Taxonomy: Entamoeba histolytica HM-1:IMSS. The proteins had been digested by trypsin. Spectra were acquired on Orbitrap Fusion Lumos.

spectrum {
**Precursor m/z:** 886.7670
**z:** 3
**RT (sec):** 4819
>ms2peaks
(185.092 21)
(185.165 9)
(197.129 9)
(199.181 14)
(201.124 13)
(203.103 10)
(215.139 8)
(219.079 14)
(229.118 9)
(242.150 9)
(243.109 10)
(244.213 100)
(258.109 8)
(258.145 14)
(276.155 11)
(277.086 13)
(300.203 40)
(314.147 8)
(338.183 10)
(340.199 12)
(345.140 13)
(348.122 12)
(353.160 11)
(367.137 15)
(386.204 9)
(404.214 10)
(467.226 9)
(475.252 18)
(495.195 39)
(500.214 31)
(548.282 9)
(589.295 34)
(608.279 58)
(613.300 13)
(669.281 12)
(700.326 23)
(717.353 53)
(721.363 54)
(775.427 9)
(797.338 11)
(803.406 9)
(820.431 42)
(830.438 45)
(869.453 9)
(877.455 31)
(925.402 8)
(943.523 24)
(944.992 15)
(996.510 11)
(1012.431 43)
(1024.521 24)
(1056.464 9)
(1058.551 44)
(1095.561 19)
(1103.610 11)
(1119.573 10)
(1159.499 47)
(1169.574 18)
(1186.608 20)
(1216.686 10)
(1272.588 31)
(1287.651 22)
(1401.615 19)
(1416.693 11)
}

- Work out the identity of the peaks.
  276.155 y(2), 404.214 y(3), 475.252 y(4), 589.295 y(5), 717.353 y(6), 830.438 y(7), 943.523 y(8), 1058.551 y(9), 1186.608 y(10), 1287.651 y(11), 1416.693 y(12), 367.137 b(3), 495.195 b(4), 608.279 b(5), 721.363 b(6), 820.431 b(7), 877.455 b(8), 1024.521 b(9), 1095.561 b(10), 548.282 b(10)^2, 258.145 y(2)-H2O, 386.204 y(3)-H2O, 700.326 y(6)-NH3, 1169.574 y(10)-NH3, 803.406 b(7)-NH3, 201.124 internal DL-CO, 219.079 internal AM[+15.9949], 229.118 internal DL, 242.150 internal QI, 243.109 internal QN, 258.109 internal QE, 277.086 internal M[+15.9949]E, 314.147 internal QNA, 345.140 internal TQD, 348.122 internal AM[+15.9949]E

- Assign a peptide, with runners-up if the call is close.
  NDHQIIVGFAM[+15.9949]ETQDLIQNAQEK
Reliability: 99%

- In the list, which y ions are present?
  y2, y3, y4, y5, y6, y7, y8, y9, y10, y11 and y12.